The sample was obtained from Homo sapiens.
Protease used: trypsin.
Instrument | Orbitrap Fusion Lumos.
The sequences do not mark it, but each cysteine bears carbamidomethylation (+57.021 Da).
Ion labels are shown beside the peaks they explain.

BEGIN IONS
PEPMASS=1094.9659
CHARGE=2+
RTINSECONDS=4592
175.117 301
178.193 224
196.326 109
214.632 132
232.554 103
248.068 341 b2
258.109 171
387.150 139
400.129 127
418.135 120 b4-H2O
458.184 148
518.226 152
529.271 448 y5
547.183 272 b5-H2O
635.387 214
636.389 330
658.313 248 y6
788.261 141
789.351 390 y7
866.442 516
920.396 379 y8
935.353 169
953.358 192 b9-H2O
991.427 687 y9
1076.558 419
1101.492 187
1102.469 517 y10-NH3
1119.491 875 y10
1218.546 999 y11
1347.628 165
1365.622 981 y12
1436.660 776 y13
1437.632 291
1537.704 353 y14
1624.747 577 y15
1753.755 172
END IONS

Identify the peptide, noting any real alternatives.
#1 SCTSESTAFVQAMMEGSHTK 0.99